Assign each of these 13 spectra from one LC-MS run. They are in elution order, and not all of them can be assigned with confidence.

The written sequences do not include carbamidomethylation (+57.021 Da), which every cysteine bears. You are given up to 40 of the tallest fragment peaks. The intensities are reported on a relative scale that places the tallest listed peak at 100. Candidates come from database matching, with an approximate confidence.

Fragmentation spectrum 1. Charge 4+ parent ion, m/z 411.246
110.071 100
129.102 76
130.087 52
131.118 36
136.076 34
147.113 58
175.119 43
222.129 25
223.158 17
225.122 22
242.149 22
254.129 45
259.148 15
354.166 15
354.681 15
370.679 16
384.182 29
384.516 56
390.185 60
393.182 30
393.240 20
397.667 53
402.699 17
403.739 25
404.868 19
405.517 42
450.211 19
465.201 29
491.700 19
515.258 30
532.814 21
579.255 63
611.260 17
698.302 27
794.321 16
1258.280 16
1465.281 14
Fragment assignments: none
Peptide: not identified

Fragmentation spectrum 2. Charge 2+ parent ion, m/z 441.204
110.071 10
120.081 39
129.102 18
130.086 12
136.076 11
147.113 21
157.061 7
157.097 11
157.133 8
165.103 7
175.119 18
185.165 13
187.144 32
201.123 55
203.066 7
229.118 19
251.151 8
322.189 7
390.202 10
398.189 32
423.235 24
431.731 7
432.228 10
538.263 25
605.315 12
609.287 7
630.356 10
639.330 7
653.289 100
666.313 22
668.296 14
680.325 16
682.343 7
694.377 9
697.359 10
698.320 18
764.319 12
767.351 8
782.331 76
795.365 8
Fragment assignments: 175.119 (y1); 322.189 (y2); 423.235 (y3); 538.263 (y4); 653.289 (y5); 782.331 (y6); 229.118 (b2); 764.319 (y6-H2O); 201.123 (a2); 120.081 (F immonium)
Peptide: VEDDTFR (confidence 98%)

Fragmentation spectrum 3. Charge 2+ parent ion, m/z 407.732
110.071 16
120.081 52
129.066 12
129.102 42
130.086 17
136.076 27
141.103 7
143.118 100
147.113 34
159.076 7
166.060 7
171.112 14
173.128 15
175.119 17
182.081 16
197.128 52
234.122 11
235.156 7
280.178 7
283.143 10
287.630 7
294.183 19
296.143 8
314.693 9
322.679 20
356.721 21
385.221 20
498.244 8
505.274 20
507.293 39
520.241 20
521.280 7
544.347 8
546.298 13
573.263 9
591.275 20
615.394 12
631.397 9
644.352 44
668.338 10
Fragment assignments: none
Peptide: unknown

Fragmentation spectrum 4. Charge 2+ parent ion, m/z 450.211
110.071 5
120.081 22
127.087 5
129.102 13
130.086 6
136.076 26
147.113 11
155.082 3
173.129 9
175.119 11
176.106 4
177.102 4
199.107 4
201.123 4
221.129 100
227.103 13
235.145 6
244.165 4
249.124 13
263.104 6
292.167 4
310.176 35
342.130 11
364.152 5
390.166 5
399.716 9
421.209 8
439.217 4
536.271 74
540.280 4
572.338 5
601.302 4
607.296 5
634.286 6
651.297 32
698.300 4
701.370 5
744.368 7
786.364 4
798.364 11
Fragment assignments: 147.113 (y1); 310.176 (y2); 439.217 (y3); 536.271 (y4); 364.152 (b3); 129.102 (y1-H2O); 130.086 (y1-NH3); 292.167 (y2-H2O); 421.209 (y3-H2O); 249.124 (a2); 390.166 (PEY internal); 120.081 (F immonium); 136.076 (Y immonium)
Peptide: EFSPEYK (confidence 60%)

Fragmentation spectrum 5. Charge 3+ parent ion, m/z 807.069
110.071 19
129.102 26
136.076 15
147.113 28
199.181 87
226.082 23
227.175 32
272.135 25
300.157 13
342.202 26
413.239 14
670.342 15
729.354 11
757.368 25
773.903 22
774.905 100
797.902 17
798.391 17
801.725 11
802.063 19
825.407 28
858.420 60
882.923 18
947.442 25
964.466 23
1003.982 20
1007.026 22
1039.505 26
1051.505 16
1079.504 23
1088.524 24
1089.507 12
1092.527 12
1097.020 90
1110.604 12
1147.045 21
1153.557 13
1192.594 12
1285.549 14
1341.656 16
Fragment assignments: none
Peptide: unidentified

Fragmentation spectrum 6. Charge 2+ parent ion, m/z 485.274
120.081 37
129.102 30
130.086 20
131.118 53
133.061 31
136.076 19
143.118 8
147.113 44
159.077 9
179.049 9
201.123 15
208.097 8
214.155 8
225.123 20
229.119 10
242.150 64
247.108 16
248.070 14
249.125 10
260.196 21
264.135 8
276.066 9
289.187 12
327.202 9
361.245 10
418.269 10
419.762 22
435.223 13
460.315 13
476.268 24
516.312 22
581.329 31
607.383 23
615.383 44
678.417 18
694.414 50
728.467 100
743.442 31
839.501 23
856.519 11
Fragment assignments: 147.113 (y1); 260.196 (y2); 361.245 (y3); 460.315 (y4); 607.383 (y5); 678.417 (y6); 129.102 (y1-H2O); 130.086 (y1-NH3); 264.135 (a2); 476.268 (parent-H2O++); 120.081 (F immonium); 136.076 (Y immonium)
Peptide: QYAFVTLK (confidence 98%)
Looks chimeric with: LQIVNLAAK/2 at m/z 485.31, with 242.150 (b2); 289.187 (y3); 516.312 (y5); 615.383 (y6); 728.467 (y7)

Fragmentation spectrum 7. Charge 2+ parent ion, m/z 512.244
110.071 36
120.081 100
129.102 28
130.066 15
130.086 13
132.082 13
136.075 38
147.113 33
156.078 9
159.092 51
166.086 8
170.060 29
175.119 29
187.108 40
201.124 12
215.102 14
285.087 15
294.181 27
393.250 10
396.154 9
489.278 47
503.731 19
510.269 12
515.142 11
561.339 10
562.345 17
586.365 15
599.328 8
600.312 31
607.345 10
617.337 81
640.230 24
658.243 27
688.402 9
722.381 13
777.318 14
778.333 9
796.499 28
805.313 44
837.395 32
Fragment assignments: 147.113 (y1); 294.181 (y2); 393.250 (y3); 607.345 (y5); 837.395 (y7); 129.102 (y1-H2O); 130.086 (y1-NH3); 503.731 (parent-NH3++); 120.081 (F immonium); 159.092 (W immonium)
Peptide: WDDDVVFK (confidence 98%)

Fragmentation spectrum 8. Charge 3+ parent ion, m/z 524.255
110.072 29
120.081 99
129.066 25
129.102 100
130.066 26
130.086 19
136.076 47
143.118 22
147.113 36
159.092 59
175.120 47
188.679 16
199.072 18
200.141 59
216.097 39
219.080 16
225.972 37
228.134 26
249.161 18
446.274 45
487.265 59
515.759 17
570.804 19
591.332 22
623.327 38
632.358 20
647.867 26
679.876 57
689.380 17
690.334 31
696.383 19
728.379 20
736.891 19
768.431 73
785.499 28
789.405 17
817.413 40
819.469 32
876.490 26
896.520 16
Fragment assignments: none
Peptide: unassigned

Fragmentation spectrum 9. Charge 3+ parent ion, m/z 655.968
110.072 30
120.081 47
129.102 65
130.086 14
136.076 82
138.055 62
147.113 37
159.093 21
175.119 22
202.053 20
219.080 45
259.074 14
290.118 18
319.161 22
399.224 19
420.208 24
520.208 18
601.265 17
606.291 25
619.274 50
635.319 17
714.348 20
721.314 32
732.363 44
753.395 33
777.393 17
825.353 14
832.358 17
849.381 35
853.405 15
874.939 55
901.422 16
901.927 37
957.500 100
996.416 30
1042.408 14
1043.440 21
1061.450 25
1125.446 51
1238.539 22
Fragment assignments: none
Peptide: none found

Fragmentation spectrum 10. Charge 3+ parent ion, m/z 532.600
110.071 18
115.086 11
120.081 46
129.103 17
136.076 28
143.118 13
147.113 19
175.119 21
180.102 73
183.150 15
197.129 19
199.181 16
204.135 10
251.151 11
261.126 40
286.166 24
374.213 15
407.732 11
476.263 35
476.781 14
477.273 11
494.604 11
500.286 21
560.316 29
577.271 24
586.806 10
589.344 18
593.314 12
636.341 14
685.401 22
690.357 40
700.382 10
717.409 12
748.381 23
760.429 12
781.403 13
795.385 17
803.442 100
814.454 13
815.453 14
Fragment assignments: none
Peptide: unassigned

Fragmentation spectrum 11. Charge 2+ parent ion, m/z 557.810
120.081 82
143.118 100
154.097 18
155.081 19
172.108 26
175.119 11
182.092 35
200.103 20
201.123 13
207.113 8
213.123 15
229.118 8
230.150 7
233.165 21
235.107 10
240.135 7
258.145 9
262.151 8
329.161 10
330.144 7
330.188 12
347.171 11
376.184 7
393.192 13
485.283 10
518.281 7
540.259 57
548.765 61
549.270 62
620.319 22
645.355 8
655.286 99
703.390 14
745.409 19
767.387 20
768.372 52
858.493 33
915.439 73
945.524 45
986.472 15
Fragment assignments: 175.119 (y1); 645.355 (y5); 229.118 (b2); 201.123 (a2)
Peptide: IDLQEVLER (confidence 45%)

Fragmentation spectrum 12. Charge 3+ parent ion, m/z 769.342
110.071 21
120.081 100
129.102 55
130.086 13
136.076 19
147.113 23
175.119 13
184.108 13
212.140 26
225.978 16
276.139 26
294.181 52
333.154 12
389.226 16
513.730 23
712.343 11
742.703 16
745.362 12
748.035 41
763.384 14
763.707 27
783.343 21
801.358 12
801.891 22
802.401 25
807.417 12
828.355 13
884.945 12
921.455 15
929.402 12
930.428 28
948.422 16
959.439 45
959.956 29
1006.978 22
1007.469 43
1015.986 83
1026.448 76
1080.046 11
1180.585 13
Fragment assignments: 175.119 (y1); 828.355 (y6); 929.402 (y7); 1026.448 (y8); 513.730 (y8++); 801.358 (b7); 948.422 (b8); 783.343 (b7-H2O); 930.428 (b8-H2O); 333.154 (FGQ internal); 110.071 (H immonium); 120.081 (F immonium)
Peptide: NHEFTATFFGQPTFCSVCR (confidence 90%)

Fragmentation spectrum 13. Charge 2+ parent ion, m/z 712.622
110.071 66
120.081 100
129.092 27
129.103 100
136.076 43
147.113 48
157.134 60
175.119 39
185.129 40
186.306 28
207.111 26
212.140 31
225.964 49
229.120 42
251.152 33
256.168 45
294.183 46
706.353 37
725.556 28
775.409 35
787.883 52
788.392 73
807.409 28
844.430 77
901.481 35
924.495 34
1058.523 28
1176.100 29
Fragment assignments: none
Peptide: no confident match

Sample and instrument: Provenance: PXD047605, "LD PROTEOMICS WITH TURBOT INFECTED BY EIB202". The material is from Scophthalmus maximus. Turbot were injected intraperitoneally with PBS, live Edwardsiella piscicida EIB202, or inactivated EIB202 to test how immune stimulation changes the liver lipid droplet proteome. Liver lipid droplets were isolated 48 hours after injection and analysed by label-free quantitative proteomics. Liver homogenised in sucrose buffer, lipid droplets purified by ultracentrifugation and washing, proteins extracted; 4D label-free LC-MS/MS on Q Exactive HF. Sample conditions: material: liver lipid droplets; time: 48 hours post-injection; treatment: PBS injection (control). The proteins underwent trypsin digestion. Peptides were fragmented with HCD and the spectra were recorded on Q Exactive HF.